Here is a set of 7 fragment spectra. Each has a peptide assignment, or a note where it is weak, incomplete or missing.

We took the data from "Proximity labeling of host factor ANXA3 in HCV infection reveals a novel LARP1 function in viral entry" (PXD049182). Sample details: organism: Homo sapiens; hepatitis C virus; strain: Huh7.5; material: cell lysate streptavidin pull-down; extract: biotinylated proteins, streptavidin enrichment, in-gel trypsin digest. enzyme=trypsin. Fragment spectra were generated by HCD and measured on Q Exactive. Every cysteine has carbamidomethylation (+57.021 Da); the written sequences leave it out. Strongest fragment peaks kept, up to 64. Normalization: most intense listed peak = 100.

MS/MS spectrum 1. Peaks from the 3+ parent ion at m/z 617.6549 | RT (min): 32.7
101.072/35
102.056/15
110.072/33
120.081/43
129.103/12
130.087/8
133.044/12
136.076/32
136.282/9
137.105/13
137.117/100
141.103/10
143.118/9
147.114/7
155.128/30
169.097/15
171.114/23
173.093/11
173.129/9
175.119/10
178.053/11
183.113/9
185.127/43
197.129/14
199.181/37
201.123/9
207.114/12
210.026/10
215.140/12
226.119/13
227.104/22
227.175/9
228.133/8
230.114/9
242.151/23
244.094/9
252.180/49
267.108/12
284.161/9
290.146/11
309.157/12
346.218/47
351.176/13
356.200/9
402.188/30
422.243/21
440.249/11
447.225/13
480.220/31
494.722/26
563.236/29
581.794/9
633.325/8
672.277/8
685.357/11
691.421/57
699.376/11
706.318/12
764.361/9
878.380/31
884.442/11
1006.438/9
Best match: VNHEPEPAGGATPGATLPK[Label:13C(6)15N(2)]
Confidence in the match: 90%
Precursor error: +0.8 ppm
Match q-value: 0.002
Neutral mass: 1849.943 Da
Peak assignments:
137.117,y1-H2O
691.421,y7
252.180,y2
346.218,y7^2
110.072,immonium H
480.220,b4
155.128,y1
402.188,b7^2
494.722,b10^2
102.056,immonium E
351.176,b3
226.119,int(PAG)
706.318,b6
440.249,int(PGATL)
230.114,int(GAT)

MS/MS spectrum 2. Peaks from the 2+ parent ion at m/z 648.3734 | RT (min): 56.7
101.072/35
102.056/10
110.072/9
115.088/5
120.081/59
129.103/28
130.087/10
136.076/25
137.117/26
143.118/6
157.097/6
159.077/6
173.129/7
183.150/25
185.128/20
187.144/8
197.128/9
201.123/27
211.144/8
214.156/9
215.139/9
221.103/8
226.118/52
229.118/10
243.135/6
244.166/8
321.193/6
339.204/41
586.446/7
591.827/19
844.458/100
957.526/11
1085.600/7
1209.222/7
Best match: LPQLPITNFSR[Label:13C(6)15N(4)]
Confidence in the match: 99%
Precursor error: +3.8 ppm
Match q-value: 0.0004
Neutral mass: 1294.732 Da
Peak assignments:
844.458,y7
120.081,immonium F
226.118,int(PQ)
339.204,b3
101.072,immonium Q
183.150,a2
185.128,y1
591.827,y10^2
197.128,int(IT-H2O)
215.139,int(IT)
187.144,int(IT-CO)
211.144,b2
1085.600,y9
321.193,b3-H2O

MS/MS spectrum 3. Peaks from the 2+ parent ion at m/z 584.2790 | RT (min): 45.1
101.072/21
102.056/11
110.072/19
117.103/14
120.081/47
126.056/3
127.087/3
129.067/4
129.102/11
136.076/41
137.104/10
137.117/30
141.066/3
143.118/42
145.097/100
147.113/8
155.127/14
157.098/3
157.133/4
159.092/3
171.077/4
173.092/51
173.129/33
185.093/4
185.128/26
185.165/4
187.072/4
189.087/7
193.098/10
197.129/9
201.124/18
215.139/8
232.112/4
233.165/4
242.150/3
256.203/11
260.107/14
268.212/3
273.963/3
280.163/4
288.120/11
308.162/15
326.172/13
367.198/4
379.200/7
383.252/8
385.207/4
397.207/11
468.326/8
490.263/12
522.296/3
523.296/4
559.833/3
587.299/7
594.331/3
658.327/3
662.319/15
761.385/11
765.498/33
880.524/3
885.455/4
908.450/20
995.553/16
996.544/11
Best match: VCFVGDGFTR[Label:13C(6)15N(4)]
Confidence in the match: 65%
Neutral mass: 1166.543 Da
Peak assignments:
120.081,immonium F
185.128,y1
908.450,y8
662.319,y6
260.107,b2
490.263,y4
761.385,y7
232.112,a2

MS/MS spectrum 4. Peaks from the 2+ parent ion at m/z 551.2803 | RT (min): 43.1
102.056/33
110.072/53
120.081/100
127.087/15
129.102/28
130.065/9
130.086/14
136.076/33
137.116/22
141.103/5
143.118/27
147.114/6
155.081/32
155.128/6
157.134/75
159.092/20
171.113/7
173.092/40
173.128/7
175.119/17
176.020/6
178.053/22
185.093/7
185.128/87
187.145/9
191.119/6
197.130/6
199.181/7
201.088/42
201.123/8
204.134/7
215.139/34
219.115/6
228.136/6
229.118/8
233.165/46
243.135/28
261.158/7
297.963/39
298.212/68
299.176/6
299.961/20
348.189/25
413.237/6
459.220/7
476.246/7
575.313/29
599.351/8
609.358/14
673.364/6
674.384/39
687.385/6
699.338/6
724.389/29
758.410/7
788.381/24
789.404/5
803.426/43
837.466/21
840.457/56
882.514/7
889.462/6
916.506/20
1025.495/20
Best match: AEIDM[Oxidation]LDIR[Label:13C(6)15N(4)]
Confidence in the match: 99%
Precursor error: +4.5 ppm
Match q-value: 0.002
Neutral mass: 1100.546 Da
Peak assignments:
185.128,y1
298.212,y2
201.088,b2
173.092,a2
102.056,immonium E
724.389,y6-CH4SO
788.381,y6
609.358,y5-CH4SO
673.364,y5
413.237,y3

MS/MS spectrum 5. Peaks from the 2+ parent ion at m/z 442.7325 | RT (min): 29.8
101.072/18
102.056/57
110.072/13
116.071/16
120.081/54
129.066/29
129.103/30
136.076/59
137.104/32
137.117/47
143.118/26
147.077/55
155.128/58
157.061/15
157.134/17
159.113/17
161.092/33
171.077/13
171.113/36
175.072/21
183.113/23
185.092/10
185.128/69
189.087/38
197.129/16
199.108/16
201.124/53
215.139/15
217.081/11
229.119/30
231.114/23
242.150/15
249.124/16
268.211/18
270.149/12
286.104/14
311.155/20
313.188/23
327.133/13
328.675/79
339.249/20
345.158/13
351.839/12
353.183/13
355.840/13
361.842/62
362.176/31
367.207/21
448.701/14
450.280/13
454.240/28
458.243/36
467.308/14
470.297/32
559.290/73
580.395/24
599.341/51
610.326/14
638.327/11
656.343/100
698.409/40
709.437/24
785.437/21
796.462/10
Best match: IDPTLCR[Label:13C(6)15N(4)]
Confidence in the match: 99%
Precursor error: +4.9 ppm
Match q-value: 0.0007
Neutral mass: 883.450 Da
Peak assignments:
656.343,y5
328.675,y5^2
559.290,y4
185.128,y1
201.124,a2
458.243,y3
229.119,b2
345.158,y2
638.327,y5-H2O

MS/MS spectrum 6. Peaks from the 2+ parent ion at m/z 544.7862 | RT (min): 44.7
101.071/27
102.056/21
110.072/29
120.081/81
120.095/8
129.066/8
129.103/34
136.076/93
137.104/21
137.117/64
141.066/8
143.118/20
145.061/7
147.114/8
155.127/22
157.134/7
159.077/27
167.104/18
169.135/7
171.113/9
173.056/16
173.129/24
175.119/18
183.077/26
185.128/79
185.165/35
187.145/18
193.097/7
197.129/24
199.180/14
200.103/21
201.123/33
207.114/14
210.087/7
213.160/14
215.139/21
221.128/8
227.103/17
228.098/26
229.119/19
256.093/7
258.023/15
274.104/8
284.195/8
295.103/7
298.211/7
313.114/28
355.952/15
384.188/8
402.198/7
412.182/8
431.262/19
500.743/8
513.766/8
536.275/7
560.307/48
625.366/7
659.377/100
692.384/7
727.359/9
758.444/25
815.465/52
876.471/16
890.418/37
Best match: DGTGVVEFVR[Label:13C(6)15N(4)]
Confidence in the match: 99%
Precursor error: +3.8 ppm
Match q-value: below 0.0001
Neutral mass: 1087.558 Da
Peak assignments:
659.377,y5
120.081,immonium F
185.128,y1
815.465,y7
560.307,y4
313.114,b4-H2O
758.444,y6
102.056,immonium E
431.262,y3
173.056,b2
274.104,b3
412.182,b5-H2O
284.195,y2
256.093,b3-H2O
145.061,a2
536.275,precursor-NH3^2

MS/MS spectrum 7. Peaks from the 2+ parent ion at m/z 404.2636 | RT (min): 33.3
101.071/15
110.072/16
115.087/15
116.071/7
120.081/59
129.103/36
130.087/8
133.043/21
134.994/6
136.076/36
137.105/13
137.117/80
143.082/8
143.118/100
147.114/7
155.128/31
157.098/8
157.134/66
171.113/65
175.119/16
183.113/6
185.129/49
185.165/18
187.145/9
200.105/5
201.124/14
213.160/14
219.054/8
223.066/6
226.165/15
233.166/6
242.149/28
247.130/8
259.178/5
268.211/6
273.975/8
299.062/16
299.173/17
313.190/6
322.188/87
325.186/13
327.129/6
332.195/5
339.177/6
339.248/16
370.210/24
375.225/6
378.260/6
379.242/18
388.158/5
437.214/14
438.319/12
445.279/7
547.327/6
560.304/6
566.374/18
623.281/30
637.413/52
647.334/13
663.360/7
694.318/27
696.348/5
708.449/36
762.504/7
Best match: VAAGLQIK[Label:13C(6)15N(2)]
Confidence in the match: 99%
Precursor error: +2.6 ppm
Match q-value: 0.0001
Neutral mass: 806.513 Da
Peak assignments:
143.118,a2
137.117,y1-H2O
171.113,b2
637.413,y6
708.449,y7
155.128,y1
242.149,b3
370.210,int(AGLQ)
379.242,y3-NH3
566.374,y5
299.173,b4
101.071,immonium Q
313.190,int(AAGL)
268.211,y2
378.260,y3-H2O
200.105,int(AAG)